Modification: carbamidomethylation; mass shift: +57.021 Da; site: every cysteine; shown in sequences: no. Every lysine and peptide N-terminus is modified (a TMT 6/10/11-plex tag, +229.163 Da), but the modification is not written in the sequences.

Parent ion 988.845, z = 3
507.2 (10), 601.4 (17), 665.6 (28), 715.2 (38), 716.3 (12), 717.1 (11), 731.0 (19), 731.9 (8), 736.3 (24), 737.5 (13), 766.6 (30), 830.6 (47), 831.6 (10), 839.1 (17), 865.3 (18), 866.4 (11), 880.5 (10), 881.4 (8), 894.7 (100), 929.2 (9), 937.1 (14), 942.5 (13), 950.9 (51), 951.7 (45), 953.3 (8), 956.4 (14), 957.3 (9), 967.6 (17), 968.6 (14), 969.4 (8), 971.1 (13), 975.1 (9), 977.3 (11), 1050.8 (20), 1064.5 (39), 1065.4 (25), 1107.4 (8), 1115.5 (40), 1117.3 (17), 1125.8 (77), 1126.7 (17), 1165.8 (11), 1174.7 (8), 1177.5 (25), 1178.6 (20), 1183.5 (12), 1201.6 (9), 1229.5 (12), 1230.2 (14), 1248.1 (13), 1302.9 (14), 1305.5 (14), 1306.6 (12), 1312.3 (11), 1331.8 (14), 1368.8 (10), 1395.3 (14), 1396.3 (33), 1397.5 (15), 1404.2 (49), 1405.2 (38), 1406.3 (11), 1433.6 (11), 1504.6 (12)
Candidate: LQEDKEQMAQQLAQETQGFQR (confidence 99%)
Formula: C120[13C]8H208N34[15N]2O42S; Calculated monoisotopic mass: 2963.5177 Da; Neutral mass: 2963.513 Da
Peak labels: y4 507.2, y6 736.3, y7 865.3, y9 1064.5, y10 1177.5, y11 1305.5, y12 1433.6, y13 1504.6, y17 2+ 1125.8, b4 715.2, b6 1201.6, b6 2+ 601.4, b7 2+ 665.6, b8 2+ 731.0, b9 2+ 766.6, b10 2+ 830.6, b11 2+ 894.7, b12 2+ 950.9, b14 2+ 1050.8, b15 2+ 1115.5, b16 2+ 1165.8, b17 2+ 1229.5, b19 2+ 1331.8, y18 2+ or b6-H2O 1183.5, b4 isotope 716.3, y7 isotope 866.4, y9 isotope 1065.4, y10 isotope 1178.6, y11 isotope 1306.6

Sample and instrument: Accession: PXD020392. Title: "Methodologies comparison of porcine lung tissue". The sample analysed here came from Sus scrofa domesticus. The sample: material: lung tissue; tmt mix: control and hydrogen sulfide inhalation lung samples; fraction: fraction 4. Peptides were produced with trypsin as the protease. Peptides were fragmented with CID and the spectra were recorded on Orbitrap Fusion Lumos. MS2 resolution: low (0.5 m/z tolerance).